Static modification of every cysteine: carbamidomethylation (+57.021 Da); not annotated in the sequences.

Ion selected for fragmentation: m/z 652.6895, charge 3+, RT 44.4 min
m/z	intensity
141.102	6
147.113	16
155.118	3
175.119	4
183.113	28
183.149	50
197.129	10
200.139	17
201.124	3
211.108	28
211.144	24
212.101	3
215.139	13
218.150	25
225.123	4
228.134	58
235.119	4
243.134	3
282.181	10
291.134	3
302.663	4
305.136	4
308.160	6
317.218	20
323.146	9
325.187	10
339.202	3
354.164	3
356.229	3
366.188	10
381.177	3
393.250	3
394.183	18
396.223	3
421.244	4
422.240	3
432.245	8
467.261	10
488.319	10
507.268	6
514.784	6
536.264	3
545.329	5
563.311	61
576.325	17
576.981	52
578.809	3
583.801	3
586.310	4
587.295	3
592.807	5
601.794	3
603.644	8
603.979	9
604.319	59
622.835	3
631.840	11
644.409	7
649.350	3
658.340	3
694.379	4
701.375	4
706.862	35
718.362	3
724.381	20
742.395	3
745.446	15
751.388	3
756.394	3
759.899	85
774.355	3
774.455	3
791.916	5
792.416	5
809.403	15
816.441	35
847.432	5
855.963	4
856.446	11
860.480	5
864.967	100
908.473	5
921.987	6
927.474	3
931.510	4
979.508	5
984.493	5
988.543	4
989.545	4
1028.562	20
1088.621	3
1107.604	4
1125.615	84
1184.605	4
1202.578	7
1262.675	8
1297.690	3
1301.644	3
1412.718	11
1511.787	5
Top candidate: INPLAGQHPPADSLLDVAK
Match confidence: confident, 99%
Competing matches: n/a
Chemical formula: C87H142N24O27
Precursor mass error: -0.5 ppm
Matched intensity: 73%
Bond coverage: 16 of 18
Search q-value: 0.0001
Protein's organism: Synechocystis sp.
Neutral mass: 1955.047 Da
Order not fixed by the main ion series: G6-Q7, S13-L14
Peak identities: {"864.967": "y(17)^2", "759.899": "y(15)^2", "1125.615": "y(11)", "563.311": "y(11)^2", "604.319": "PLAGQH internal", "228.134": "b(2)", "576.981": "y(17)^3", "183.149": "PL-CO internal", "816.441": "y(16)^2", "211.108": "b(2)-NH3", "218.150": "y(2)", "211.144": "PL internal", "724.381": "y(14)^2", "317.218": "y(3)", "1028.562": "y(10)", "394.183": "AGQH internal", "200.139": "a(2)", "147.113": "y(1)", "745.446": "y(7)", "631.840": "y(12)^2", "856.446": "y(17)-NH3^2", "467.261": "PLAGQ internal", "325.187": "b(3)", "282.181": "PLA internal", "323.146": "GQH internal", "432.245": "y(4)", "1262.675": "y(12)", "308.160": "b(3)-NH3", "514.784": "y(10)^2", "921.987": "y(18)^2", "545.329": "y(5)", "860.480": "y(8)", "421.244": "b(4)-NH3", "855.963": "y(17)-H2O^2", "931.510": "y(9)", "1107.604": "y(11)-H2O", "235.119": "HP internal", "751.388": "y(15)-NH3^2", "381.177": "PPAD internal", "212.101": "NP internal", "201.124": "y(2)-NH3", "396.223": "NPLA internal", "622.835": "y(12)-H2O^2", "339.202": "PLAG internal"}

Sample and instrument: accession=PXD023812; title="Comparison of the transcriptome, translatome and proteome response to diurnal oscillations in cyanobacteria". Sample source (organism): Synechocystis sp. PCC 6803 substr. GT-I. Conditions of this sample: strain: PCC 6803 substrain GT-I; material: cells; medium: BG-11; setting: turbidostat photobioreactor, artificial day-night light regime, 7% CO2. Digested with trypsin. Measured on Q Exactive HF (HCD).